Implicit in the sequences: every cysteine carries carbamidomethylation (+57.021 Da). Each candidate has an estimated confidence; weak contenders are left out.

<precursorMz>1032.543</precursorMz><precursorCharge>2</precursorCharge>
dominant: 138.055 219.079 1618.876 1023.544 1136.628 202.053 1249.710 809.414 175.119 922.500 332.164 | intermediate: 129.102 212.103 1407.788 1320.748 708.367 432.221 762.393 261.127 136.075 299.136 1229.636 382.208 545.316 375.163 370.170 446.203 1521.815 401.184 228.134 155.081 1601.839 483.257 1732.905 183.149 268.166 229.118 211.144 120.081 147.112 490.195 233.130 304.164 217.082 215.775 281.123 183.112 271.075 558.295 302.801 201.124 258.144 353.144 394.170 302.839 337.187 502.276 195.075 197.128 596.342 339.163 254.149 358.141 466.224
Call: AM[Oxidation]LNPNSALLTLTYLGAER (confidence 0.99)
Bonds covered: 15 of 18
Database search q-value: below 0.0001
Organism: Proteus mirabilis
Stretches of unproven order: A1-M2, Y14-L15, G16-A17
Fragment matches:
ion	m/z
b2	219.08
y15	1618.88
y9	1023.54
y10	1136.63
y11	1249.71
y7	809.41
y1	175.12
y8	922.50
b3	332.16
int. NP	212.10
y13	1407.79
y12	1320.75
y6	708.37
y4	432.22
int. M[Oxidation]L	261.13
imm. Y	136.08
int. PNS	299.14
b4-CH4SO	382.21
int. PNSA	370.17
b4	446.20
y14	1521.82
int. LN	228.13
b2-CH4SO	155.08
y15-NH3	1601.84
int. PNSAL	483.26
y16	1732.91
b3-CH4SO	268.17
int. M[Oxidation]L-CO	233.13
y2	304.16
int. PNS-H2O	281.12
int. PNSALL	596.34

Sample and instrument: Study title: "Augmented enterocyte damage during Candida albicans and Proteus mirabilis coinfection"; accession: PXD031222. Species listed for the study: Candida albicans and Proteus mirabilis HI4320. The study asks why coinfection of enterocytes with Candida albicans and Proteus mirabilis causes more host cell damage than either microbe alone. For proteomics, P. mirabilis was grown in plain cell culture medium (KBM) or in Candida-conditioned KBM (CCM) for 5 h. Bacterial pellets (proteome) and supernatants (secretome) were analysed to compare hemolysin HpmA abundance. Experimental condition: strain: HI4320; medium: KBM cell culture medium; treatment: none (unconditioned medium); time: 5 h. Digestion was done with trypsin. Data acquired on Q Exactive HF.